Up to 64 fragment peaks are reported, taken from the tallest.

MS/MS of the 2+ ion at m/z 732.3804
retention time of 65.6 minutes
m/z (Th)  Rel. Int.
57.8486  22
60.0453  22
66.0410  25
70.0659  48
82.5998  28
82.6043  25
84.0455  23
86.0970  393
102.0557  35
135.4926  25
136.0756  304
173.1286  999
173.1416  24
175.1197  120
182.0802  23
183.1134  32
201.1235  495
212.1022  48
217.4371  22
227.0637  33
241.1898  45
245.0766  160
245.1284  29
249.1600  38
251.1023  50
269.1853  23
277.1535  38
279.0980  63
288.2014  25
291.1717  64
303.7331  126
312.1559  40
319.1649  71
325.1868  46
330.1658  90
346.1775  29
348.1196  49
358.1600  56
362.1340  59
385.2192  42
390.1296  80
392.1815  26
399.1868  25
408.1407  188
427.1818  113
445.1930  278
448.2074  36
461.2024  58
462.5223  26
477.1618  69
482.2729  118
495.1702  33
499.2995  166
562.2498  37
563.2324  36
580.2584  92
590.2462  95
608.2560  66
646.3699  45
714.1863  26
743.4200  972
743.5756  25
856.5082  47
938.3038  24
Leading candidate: SIEDYIPFPNLR (99%)
Chemical formula: C68H102N16O20
Mass error: +0.4 ppm
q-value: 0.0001
From protein: Small ribosomal subunit protein uS9 (rpsI, A0A3F3HGJ4)
Protein's organism: Fructobacillus tropaeoli
Measured neutral mass: 1462.746 Da
What each peak is: {"a1": 60.05, "immonium P": 70.07, "immonium E-H2O": 84.05, "immonium L/I": 86.10, "immonium E": 102.06, "immonium Y": 136.08, "a2": 173.13, "y1": 175.12, "b2-H2O": 183.11, "b2": 201.12, "internal-PN": 212.10, "internal-ED": 245.08, "internal-PF": 245.13, "internal-YI-CO": 249.16, "internal-DY-CO": 251.10, "internal-YI": 277.15, "internal-DY": 279.10, "y2": 288.20, "b3-H2O": 312.16, "internal-PNL": 325.19, "b3": 330.17, "internal-IED": 358.16, "y3-NH3": 385.22, "internal-EDY-H2O": 390.13, "internal-DYI": 392.18, "internal-EDY": 408.14, "b4-H2O": 427.18, "b4": 445.19, "y4-NH3": 482.27, "y4": 499.30, "a5": 580.26, "b5-H2O": 590.25, "b5": 608.26, "y5": 646.37, "y6": 743.42, "y7": 856.51}

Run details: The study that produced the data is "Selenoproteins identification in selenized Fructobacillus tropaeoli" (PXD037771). The sample is from Fructobacillus tropaeoli. Recorded for this sample: strain: CRL 2034; material: cell-free extract; medium: MRSf; time: 24 h growth; extract: size-exclusion chromatography selenium peak fraction, trypsin digest. Protein digestion was performed with trypsin. Mass spectrometer Q Exactive HF, fragmentation HCD.